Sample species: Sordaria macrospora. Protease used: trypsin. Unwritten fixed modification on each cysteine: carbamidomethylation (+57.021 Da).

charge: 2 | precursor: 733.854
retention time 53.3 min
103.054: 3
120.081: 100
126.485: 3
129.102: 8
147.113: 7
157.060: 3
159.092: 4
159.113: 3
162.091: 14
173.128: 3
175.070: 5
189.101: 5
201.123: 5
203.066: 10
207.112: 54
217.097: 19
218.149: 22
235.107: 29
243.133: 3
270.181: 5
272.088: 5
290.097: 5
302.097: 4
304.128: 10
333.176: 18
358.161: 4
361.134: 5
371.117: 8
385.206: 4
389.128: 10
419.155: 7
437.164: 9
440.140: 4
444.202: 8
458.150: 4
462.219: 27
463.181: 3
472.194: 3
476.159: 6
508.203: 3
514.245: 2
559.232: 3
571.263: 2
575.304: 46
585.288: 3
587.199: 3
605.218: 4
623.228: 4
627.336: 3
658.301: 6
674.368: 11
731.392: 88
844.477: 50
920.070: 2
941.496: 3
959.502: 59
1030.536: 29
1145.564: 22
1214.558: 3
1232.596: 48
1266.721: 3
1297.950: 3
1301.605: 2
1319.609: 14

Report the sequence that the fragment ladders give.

For precursor m/z 733.854 and charge 2+: neutral mass 1465.693 Da.

y series, read from the C-terminus, beginning at water plus a proton (19.018):
y1 147.113: +128.095 = K
y2 218.149: +71.036 = A
y3 333.176: +115.027 = D
y4 462.219: +129.043 = E
y5 575.304: +113.085 = L/I
y6 674.368: +99.064 = V
y7 731.392: +57.024 = G
y8 844.477: +113.085 = L/I
y9 959.502: +115.025 = D
y10 1030.536: +71.034 = A
y11 1145.564: +115.028 = D
y12 1232.596: +87.032 = S
From the last y ion to the intact peptide (MH+): 234.10 = tentatively A + Y, or F + S, or H + P, order unknown

b series, read from the N-terminus, starting from a proton (1.007):
b2 235.107: +234.100 = tentatively A + Y, or F + S, or H + P, order unknown
b4 437.164: +202.057 = tentatively D + S, order unknown
b5 508.203: +71.039 = A
b6 623.228: +115.025 = D

From these steps alone: <gap 234.100>SDADLGVLEDAK. L = Leu or Ile.

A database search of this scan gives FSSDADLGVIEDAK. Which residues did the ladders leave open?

234.100 = FS (calculated 234.100)
Calculated mass 1465.694 Da; observed 1465.693 Da.

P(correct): 99%
Marked peaks: imm(F) 120.081 | y1-H2O 129.102 | y1 147.113 | int. SS-H2O 157.060 | int. SS 175.070 | y2-NH3 201.123 | int. SD 203.066 | a2 207.112 | b2-H2O 217.097 | y2 218.149 | b2 235.107 | int. IE 243.133 | int. LGV 270.181 | int. SSD-H2O 272.088 | int. SSD 290.097 | int. DAD 302.097 | b3-H2O 304.128 | y3 333.176 | int. IED 358.161 | int. SSDA 361.134 | int. DLGV 385.206 | int. SDAD 389.128 | b4-H2O 419.155 | b4 437.164 | y4 462.219 | b5 508.203 | y5 575.304 | b6-H2O 605.218 | b6 623.228 | y6 674.368 | y7 731.392 | y8 844.477 | y9-H2O 941.496 | y9 959.502 | y10 1030.536 | y11 1145.564 | y12 1232.596